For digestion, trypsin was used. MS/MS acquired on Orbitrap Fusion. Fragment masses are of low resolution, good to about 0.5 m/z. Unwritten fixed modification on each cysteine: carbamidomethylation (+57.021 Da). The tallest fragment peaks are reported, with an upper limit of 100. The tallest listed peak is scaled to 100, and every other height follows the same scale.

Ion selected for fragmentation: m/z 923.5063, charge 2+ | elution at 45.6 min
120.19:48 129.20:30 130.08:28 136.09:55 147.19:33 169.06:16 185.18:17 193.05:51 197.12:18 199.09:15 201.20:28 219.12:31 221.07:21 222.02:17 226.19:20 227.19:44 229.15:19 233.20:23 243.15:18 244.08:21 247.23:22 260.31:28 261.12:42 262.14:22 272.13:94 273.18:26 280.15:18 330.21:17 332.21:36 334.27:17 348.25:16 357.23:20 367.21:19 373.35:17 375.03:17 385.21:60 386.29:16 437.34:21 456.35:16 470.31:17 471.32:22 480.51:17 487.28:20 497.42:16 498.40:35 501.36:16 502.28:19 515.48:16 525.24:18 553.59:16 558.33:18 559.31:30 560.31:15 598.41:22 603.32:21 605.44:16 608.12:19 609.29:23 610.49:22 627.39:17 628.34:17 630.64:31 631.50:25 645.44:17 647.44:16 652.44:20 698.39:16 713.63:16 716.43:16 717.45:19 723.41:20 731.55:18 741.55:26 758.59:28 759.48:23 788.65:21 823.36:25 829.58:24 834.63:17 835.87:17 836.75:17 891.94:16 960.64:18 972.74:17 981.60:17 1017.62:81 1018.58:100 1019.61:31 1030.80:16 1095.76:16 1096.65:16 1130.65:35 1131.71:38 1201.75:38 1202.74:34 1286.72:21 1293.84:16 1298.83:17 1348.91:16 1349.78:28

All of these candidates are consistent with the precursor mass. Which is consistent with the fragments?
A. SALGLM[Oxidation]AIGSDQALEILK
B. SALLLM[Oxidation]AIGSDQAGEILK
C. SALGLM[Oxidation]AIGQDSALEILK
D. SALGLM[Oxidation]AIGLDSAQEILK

Chosen: B (SALLLM[Oxidation]AIGSDQAGEILK). In terms of matched b and y ions, the counts are 6 for A, 20 for B, 6 for C and 8 for D.

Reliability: 0.99
Fragment annotation: 129.20 [y1-H2O], 147.19 [y1], 260.31 [y2], 272.13 [b3], 357.23 [a4], 367.21 [b4-H2O], 373.35 [y3], 385.21 [b4], 386.29 [b4 M+1], 470.31 [a5], 498.40 [b5], 502.28 [y4], 559.31 [y5], 627.39 [b6-H2O], 630.64 [y6], 645.44 [b6], 698.39 [b7-H2O], 716.43 [b7], 731.55 [y14 2+], 758.59 [y7], 829.58 [b8], 960.64 [y9], 1017.62 [y10], 1130.65 [y11], 1201.75 [y12], 1202.74 [y12 M+1]